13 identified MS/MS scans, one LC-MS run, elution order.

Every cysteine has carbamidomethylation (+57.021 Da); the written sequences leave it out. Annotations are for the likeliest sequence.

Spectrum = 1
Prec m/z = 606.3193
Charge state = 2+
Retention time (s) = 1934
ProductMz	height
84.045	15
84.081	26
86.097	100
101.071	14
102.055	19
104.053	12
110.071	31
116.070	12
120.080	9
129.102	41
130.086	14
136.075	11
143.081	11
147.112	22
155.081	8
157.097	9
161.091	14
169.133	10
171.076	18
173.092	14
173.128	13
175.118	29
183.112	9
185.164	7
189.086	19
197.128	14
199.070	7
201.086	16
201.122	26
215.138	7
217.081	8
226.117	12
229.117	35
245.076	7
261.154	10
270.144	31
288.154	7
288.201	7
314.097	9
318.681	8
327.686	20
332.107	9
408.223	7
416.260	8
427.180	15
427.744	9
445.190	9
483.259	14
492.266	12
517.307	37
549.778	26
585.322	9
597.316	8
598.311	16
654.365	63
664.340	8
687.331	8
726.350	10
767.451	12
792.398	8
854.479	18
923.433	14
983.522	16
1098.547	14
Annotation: 86.097 is L/I immonium | 654.365 is y5 | 517.307 is y4 | 229.117 is b2 | 110.071 is H immonium | 175.118 is y1 | 549.778 is y9++ | 201.122 is a2 | 327.686 is y5++ | 102.055 is E immonium | 854.479 is y7 | 983.522 is y8 | 84.045 is E-H2O immonium | 427.180 is b4-H2O | 483.259 is y8-H2O++ | 101.071 is Q immonium | 1098.547 is y9 | 492.266 is y8++ | 767.451 is y6 | 332.107 is internal-DES | 445.190 is b4 | 427.744 is y7++ | 314.097 is internal-DES-H2O | 217.081 is internal-ES | 318.681 is y5-H2O++ | 597.316 is precursor-H2O++ | 416.260 is y3 | 245.076 is internal-DE | 288.201 is y2 | 199.070 is internal-ES-H2O
Candidate: IDESIHTQLR (confidence 90%)
Modified residues: none
Elemental formula: C51H86N16O18
Error: -5.4 ppm
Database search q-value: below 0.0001
Looks chimeric with: STVMQQQFNK, 2+, precursor 605.80. Ions: 147.112 is y1 | 189.086 is b2 | 261.154 is y2 | 288.154 is b3 | 408.223 is y3 | 664.340 is y5 | 792.398 is y6 | 923.433 is y7

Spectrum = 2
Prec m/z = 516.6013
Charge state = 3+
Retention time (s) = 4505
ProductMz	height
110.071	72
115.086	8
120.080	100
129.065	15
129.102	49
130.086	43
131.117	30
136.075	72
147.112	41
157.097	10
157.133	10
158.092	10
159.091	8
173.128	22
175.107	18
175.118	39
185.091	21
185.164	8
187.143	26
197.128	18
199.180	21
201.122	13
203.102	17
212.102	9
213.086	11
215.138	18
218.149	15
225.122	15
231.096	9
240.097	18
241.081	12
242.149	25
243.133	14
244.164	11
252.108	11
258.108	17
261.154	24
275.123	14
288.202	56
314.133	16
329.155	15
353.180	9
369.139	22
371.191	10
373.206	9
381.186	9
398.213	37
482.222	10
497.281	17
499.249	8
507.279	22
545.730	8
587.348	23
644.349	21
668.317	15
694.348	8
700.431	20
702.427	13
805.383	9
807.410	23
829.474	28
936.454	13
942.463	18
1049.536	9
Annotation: 120.080 is F immonium | 136.075 is Y immonium | 110.071 is H immonium | 129.102 is y1-H2O | 130.086 is y1-NH3 | 147.112 is y1 | 398.213 is y3 | 242.149 is b2 | 261.154 is y2 | 807.410 is y6 | 644.349 is y5 | 215.138 is internal-LE-CO | 240.097 is internal-QE-H2O | 497.281 is y4 | 258.108 is internal-QE | 225.122 is b2-NH3 | 243.133 is internal-LE | 936.454 is y7 | 252.108 is internal-HN | 371.191 is b3 | 482.222 is b4-NH3 | 353.180 is b3-H2O | 1049.536 is y8 | 381.186 is y3-NH3 | 499.249 is b4
Candidate: LQEQLEYFVHNK (confidence 99%)
Modified residues: none
Elemental formula: C71H106N18O21
Error: +2.6 ppm
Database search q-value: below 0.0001

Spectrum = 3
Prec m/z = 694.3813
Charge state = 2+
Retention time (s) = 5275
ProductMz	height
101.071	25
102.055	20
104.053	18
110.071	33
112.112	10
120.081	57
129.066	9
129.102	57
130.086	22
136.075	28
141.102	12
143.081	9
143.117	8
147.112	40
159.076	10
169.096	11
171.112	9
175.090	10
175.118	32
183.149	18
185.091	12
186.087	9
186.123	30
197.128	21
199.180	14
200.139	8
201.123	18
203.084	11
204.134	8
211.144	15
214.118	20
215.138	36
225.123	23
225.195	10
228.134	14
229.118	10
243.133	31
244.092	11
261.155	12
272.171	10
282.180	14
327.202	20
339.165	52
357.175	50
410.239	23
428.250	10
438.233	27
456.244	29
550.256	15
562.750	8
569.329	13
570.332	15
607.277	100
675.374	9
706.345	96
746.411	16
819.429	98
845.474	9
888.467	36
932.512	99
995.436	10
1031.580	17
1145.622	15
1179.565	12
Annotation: 607.277 is y6 | 932.512 is y9 | 819.429 is y8 | 706.345 is y7 | 339.165 is b3-H2O | 357.175 is b3 | 215.138 is a2 | 175.118 is y1 | 243.133 is b2 | 186.123 is internal-NV-CO | 456.244 is b4 | 438.233 is b4-H2O | 225.123 is b2-H2O | 214.118 is internal-NV | 327.202 is internal-LNV | 102.055 is a1 | 1031.580 is y10 | 1145.622 is y11 | 550.256 is y5 | 228.134 is internal-LN | 569.329 is b5 | 428.250 is a4 | 200.139 is internal-LN-CO
Candidate: ELNVLLVGSNSSR (confidence 99%)
Modified residues: none
Elemental formula: C58H102N18O21
Error: +1.0 ppm
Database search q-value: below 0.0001

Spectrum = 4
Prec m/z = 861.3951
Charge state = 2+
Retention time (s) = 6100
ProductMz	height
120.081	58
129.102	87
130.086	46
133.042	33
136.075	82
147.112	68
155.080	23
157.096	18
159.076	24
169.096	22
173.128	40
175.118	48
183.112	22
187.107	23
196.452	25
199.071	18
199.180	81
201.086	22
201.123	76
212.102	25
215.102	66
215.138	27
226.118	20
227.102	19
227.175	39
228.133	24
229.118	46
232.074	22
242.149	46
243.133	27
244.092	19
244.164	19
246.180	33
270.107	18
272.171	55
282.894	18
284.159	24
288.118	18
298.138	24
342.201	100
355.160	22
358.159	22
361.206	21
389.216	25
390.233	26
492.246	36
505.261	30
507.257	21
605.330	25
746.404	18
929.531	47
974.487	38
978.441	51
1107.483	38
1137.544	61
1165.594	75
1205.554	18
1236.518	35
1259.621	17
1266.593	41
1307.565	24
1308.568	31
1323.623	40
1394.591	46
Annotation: 129.102 is y1-H2O | 147.112 is y1 | 215.102 is b2 | 978.441 is y8 | 1394.591 is y12 | 130.086 is y1-NH3 | 1107.483 is y9 | 492.246 is y4 | 1236.518 is y10 | 246.180 is y2 | 1308.568 is y11 13C | 605.330 is y5 | 1307.565 is y11 | 187.107 is a2 | 358.159 is internal-DEL | 361.206 is y3 | 270.107 is internal-SAE-H2O | 288.118 is internal-SAE
Candidate: VDISAEEEDELMDVK (confidence 99%)
Modified residues: none
Elemental formula: C71H116N16O31S
Error: +2.5 ppm
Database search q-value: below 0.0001

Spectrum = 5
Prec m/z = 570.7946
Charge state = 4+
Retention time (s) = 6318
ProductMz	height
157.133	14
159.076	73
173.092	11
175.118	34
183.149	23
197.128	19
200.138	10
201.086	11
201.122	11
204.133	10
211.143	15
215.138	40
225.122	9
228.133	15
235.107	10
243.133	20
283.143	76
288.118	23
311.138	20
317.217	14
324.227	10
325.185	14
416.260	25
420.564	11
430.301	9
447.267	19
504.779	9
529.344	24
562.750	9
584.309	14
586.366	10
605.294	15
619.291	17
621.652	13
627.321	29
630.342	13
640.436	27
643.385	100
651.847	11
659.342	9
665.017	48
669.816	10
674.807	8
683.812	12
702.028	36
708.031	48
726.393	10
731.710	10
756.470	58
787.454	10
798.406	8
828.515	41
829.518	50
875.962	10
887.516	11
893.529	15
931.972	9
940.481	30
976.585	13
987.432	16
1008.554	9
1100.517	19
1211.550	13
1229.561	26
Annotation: 643.385 is y5 | 159.076 is b2 | 756.470 is y6 | 665.017 is y16+++ | 708.031 is y17+++ | 215.138 is internal-EL-CO | 175.118 is y1 | 940.481 is y15++ | 627.321 is y15+++ | 416.260 is y3 | 529.344 is y4 | 288.118 is b3 | 243.133 is internal-EL | 447.267 is y7++ | 893.529 is y7 | 228.133 is internal-LN | 584.309 is y14+++ | 201.086 is internal-AE | 173.092 is internal-AE-CO | 731.710 is y18+++ | 200.138 is internal-LN-CO | 875.962 is y14++ | 225.122 is internal-EL-H2O | 504.779 is y8++ | 931.972 is y15-NH3++ | 1008.554 is y8
Candidate: SAELEELRNTEDHLNLLQR (confidence 99%)
Modified residues: none
Elemental formula: C95H158N30O35
Error: -0.6 ppm
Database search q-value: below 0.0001

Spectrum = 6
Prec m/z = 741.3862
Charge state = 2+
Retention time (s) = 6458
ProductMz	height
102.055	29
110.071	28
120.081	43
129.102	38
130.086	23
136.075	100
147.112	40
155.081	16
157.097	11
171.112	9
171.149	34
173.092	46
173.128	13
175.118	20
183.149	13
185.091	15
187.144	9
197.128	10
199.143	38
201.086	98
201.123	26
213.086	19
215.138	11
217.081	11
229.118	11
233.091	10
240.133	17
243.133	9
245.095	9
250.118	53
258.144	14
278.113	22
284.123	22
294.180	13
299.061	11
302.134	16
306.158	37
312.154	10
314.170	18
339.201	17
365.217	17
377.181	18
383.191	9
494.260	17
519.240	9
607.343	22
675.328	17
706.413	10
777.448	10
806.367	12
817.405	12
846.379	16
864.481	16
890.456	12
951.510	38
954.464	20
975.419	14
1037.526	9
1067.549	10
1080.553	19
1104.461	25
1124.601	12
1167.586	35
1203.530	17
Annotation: 136.075 is Y immonium | 120.081 is F immonium | 147.112 is y1 | 129.102 is y1-H2O | 110.071 is H immonium | 130.086 is y1-NH3 | 284.123 is b3-H2O | 954.464 is y8 | 302.134 is b3 | 817.405 is y7 | 1067.549 is y9
Candidate: VSDILHSVFSSYK (confidence 90%)
Modified residues: none
Elemental formula: C68H104N16O21
Error: +1.1 ppm
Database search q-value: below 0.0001
Looks chimeric with: AELSESSAVLEAFK, 2+, precursor 740.88. Ions: 201.086 is b2 | 294.180 is y2 | 314.170 is b3 | 365.217 is y3 | 494.260 is y4 | 607.343 is y5 | 706.413 is y6 | 777.448 is y7 | 864.481 is y8 | 951.510 is y9 | 1080.553 is y10 | 1167.586 is y11

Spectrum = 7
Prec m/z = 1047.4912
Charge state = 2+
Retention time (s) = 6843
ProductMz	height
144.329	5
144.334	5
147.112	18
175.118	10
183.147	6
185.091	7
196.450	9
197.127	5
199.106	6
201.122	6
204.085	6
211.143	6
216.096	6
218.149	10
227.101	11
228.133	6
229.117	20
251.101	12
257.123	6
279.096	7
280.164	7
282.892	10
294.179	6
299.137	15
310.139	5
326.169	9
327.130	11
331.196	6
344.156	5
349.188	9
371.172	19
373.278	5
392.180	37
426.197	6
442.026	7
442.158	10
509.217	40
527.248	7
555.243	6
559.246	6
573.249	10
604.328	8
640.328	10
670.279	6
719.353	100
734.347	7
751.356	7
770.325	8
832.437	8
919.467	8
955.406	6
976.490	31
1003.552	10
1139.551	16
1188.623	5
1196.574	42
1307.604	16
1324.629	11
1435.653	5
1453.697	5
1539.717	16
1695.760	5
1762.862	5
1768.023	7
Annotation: 719.353 is y6 | 1196.574 is y11 | 509.217 is y4 | 392.180 is b3 | 976.490 is y9 | 229.117 is b2 | 371.172 is internal-PIC | 147.112 is y1 | 1307.604 is y12-NH3 | 1539.717 is y14 | 1139.551 is y10 | 299.137 is internal-YY-CO | 251.101 is internal-YS | 1324.629 is y12 | 327.130 is internal-YY | 218.149 is y2 | 442.158 is internal-DYY | 573.249 is internal-PICMA | 349.188 is y3 | 832.437 is y7 | 919.467 is y8 | 770.325 is b6 | 527.248 is a4 | 279.096 is internal-DY | 216.096 is internal-SQ | 257.123 is internal-QQ | 183.147 is internal-LP-CO | 955.406 is b8 | 211.143 is internal-LP | 555.243 is b4 | 201.122 is a2 | 1435.653 is y13-NH3 | 344.156 is internal-SQQ
Candidate: IDYYSQQGYGSLPICMAK (confidence 99%)
Modified residues: only the fixed ones
Elemental formula: C93H140N22O29S2
Error: +3.8 ppm
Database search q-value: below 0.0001

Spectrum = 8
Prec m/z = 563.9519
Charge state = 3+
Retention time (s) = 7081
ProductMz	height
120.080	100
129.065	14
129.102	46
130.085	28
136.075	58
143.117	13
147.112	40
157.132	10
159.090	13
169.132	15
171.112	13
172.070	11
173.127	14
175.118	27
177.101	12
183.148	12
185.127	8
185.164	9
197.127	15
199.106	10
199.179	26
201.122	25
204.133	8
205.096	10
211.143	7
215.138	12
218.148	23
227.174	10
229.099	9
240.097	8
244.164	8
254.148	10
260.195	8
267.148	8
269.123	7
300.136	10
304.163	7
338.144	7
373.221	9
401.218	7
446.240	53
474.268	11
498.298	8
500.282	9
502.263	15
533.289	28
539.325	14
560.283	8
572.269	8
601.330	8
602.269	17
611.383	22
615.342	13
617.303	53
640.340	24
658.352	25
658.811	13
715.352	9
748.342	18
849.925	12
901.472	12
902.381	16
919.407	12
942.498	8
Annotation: 120.080 is F immonium | 446.240 is y4 | 617.303 is y6 | 129.102 is y1-H2O | 147.112 is y1 | 130.085 is y1-NH3 | 201.122 is y2-NH3 | 658.352 is b7 | 640.340 is b7-H2O | 218.148 is y2 | 748.342 is y7 | 902.381 is y9-NH3 | 169.132 is internal-PV-CO | 197.127 is internal-PV | 502.263 is b5 | 171.112 is a2 | 919.407 is y9 | 177.101 is internal-GF-CO | 172.070 is internal-GN | 474.268 is a5 | 254.148 is internal-PVG | 300.136 is internal-PMA | 199.106 is b2 | 205.096 is internal-GF | 229.099 is internal-PM | 500.282 is internal-PVGFV | 942.498 is b10 | 601.330 is b6 | 560.283 is y5 | 401.218 is internal-PVGF | 269.123 is internal-GNP | 304.163 is internal-VGF
Candidate: TPVGFVGLGNMGNPMAK (confidence 99%)
Modified residues: none
Elemental formula: C74H120N20O21S2
Error: -2.3 ppm
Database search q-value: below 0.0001

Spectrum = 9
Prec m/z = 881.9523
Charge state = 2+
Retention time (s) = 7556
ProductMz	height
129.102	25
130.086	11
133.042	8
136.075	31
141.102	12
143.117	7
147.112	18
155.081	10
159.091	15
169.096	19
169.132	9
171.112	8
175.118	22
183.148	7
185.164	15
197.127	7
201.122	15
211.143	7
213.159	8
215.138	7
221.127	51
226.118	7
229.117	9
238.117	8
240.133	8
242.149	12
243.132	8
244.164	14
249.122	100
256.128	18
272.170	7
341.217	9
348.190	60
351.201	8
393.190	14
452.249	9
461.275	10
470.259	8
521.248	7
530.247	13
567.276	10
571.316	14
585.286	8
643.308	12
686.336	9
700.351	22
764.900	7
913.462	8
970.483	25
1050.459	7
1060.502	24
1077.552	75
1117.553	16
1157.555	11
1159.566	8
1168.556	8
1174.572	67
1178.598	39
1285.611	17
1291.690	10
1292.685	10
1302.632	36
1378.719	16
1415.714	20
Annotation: 1077.552 is y9 | 1178.598 is y10 | 175.118 is y1 | 1378.719 is y12 | 1292.685 is y11 13C | 567.276 is b6-H2O | 1291.690 is y11 | 686.336 is b7 | 585.286 is b6 | 764.900 is y14-H2O++
Candidate: TDPASLTPEEISTFVR (confidence 90%)
Modified residues: none
Elemental formula: C77H123N19O28
Error: +6.5 ppm
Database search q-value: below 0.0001

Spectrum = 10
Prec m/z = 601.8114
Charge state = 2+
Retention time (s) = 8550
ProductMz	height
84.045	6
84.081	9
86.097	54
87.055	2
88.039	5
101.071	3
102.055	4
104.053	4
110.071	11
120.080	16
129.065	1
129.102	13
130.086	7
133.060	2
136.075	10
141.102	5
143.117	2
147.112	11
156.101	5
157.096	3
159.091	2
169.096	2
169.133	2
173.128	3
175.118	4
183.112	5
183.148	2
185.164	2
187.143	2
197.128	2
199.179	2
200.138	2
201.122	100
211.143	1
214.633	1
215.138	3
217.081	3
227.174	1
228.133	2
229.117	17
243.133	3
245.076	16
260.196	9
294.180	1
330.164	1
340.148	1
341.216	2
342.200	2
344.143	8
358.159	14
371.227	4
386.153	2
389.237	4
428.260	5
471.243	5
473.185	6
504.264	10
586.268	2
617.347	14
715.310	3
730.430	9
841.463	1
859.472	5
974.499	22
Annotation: 201.122 is a2 | 86.097 is L/I immonium | 974.499 is y8 | 229.117 is b2 | 245.076 is internal-DE | 358.159 is internal-IDE | 617.347 is y5 | 129.102 is y1-H2O | 147.112 is y1 | 504.264 is y4 | 260.196 is y2 | 84.081 is K-NH3 immonium | 730.430 is y6 | 344.143 is b3 | 130.086 is y1-NH3 | 84.045 is E-H2O immonium | 473.185 is b4 | 471.243 is internal-IDEI | 859.472 is y7 | 88.039 is a1 | 102.055 is E immonium | 389.237 is y3 | 371.227 is y3-H2O | 217.081 is internal-DE-CO | 215.138 is internal-EI-CO | 243.133 is internal-EI | 199.179 is internal-II-CO | 586.268 is b5 | 342.200 is internal-IID | 841.463 is y7-H2O | 227.174 is internal-II | 340.148 is internal-IDE-H2O
Candidate: DIDEIIDELK (confidence 99%)
Modified residues: none
Elemental formula: C52H87N11O21
Error: +0.4 ppm
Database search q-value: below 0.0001

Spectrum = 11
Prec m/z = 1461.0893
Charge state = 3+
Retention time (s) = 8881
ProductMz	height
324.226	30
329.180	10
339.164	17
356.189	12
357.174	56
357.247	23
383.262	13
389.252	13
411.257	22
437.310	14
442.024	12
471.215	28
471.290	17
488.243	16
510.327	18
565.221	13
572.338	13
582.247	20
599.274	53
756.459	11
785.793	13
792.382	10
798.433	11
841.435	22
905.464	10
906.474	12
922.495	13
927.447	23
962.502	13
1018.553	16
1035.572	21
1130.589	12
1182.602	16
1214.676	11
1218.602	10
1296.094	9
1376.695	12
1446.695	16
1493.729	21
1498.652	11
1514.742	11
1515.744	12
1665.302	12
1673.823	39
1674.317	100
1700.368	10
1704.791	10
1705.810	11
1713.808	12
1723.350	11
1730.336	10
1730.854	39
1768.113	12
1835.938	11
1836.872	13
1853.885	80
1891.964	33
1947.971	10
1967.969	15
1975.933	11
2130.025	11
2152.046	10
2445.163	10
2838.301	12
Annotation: 1674.317 is y29++ 13C | 1853.885 is y16 | 357.174 is b3 | 599.274 is b5 | 1673.823 is y29++ | 1891.964 is y33++ | 324.226 is internal-PLL | 471.215 is b4 | 357.247 is y3 | 927.447 is y16++ | 411.257 is internal-LLPS | 1035.572 is b9 | 582.247 is b5-NH3 | 510.327 is internal-PSLLV | 339.164 is b3-H2O | 471.290 is y4 | 488.243 is internal-YIPN | 1018.553 is b9-NH3 | 437.310 is internal-PLLL | 922.495 is b8 | 572.338 is y5 | 1836.872 is y16-NH3 | 356.189 is internal-LNQ | 1376.695 is y12 | 1665.302 is y29-NH3++ | 2130.025 is y18 | 756.459 is y7 | 792.382 is b7-NH3 | 1730.336 is y30++ | 905.464 is b8-NH3 | 329.180 is a3
Candidate: NELNQPLLLPSLLVYTEAQDYIPNEHQEYAEALTNPIK (confidence 90%)
Modified residues: none
Elemental formula: C198H306N48O64
Error: +6.7 ppm
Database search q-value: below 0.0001

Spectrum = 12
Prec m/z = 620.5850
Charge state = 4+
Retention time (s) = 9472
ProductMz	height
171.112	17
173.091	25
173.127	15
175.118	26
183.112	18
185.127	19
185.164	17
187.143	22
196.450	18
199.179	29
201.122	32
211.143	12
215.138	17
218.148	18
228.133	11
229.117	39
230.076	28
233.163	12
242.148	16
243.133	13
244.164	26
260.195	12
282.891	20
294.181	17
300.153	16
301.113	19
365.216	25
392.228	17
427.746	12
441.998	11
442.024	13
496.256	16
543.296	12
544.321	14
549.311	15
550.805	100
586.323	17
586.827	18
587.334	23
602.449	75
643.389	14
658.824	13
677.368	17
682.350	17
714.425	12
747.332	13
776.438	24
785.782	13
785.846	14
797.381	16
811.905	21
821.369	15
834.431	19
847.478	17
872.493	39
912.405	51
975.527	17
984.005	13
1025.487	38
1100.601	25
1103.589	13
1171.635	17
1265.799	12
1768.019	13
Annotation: 912.405 is y8 | 1025.487 is y9 | 201.122 is y2-NH3 | 365.216 is b4 | 218.148 is y2 | 183.112 is y3++ | 171.112 is b2 | 682.350 is y6 | 496.256 is y4 | 797.381 is y7 | 714.425 is b7
Candidate: GLPPVHIVASALDALLDDSVMFAK (confidence 90%)
Modified residues: none
Elemental formula: C113H183N27O33S
Error: -3.4 ppm
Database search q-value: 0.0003

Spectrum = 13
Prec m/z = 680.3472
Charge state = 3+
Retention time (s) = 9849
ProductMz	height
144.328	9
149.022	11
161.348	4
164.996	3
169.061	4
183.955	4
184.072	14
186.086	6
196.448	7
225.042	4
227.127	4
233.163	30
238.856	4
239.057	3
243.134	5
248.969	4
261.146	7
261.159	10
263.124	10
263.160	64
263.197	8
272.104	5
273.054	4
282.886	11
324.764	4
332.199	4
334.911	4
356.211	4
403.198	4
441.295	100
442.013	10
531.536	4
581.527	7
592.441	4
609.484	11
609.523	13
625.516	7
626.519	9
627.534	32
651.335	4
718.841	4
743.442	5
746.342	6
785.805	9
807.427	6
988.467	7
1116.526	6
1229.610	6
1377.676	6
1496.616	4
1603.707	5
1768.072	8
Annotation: 233.163 is a2 | 261.159 is b2 | 988.467 is y8 | 1229.610 is y10 | 1116.526 is y9 | 746.342 is y6
Candidate: LFASMIFLQEIFDEHAK (confidence 90%)
Modified residues: none
Elemental formula: C96H143N21O26S
Error: -1.8 ppm
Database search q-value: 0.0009

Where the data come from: Origin (species): Sparus aurata. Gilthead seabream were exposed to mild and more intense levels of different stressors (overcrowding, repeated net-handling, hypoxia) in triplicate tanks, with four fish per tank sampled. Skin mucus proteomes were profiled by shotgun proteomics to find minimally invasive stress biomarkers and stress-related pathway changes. Recorded for this sample: material: skin mucus; treatment: hypoxia. Enzyme: trypsin. The peptides were measured on Q Exactive.